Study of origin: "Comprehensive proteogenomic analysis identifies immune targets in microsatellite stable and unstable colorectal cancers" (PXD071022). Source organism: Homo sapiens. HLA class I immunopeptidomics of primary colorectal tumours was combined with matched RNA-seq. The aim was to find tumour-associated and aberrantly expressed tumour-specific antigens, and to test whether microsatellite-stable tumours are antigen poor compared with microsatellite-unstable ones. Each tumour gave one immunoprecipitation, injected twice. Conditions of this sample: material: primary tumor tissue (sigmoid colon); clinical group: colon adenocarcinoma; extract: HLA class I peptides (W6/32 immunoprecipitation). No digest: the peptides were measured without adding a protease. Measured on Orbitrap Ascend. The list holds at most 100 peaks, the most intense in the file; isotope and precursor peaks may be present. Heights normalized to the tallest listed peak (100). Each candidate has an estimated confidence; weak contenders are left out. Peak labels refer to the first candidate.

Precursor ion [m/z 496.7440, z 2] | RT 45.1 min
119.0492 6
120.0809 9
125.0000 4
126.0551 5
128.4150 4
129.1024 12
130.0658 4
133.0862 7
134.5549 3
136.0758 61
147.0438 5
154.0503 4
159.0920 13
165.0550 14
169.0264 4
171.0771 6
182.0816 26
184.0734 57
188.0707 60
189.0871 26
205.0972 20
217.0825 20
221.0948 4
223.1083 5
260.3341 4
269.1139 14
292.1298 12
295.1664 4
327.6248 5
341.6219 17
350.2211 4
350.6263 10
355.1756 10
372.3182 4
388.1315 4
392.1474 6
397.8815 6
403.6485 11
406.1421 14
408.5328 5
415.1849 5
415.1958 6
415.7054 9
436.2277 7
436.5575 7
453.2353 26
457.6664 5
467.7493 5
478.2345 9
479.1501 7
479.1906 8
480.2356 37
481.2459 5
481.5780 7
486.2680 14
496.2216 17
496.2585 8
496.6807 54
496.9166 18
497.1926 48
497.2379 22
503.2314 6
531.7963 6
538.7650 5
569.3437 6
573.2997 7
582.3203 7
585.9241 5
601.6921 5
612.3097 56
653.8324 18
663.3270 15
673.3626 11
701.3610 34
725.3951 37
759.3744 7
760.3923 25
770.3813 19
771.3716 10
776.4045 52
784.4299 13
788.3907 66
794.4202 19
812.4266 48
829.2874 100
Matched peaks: 205.10 is y1; 292.13 is y2; 663.33 is y5; 776.40 is y6; 217.08 is b2; 486.27 is b4; 573.30 is b5; 701.36 is b6; 788.39 is b7; 759.37 is y6-NH3; 770.38 is b7-H2O; 771.37 is b7-NH3; 189.09 is a2; 673.36 is a6; 760.39 is a7; 159.09 is immonium W
ID: SELRSQSW
Estimated confidence: high
Elemental formula: C42H65N13O15; Monoisotopic mass: 991.4723 Da; Precursor mass error: +1.1 ppm; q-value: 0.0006; Taxon: Homo sapiens; Neutral mass: 991.473 Da; Order not fixed by the main ion series: S1-E2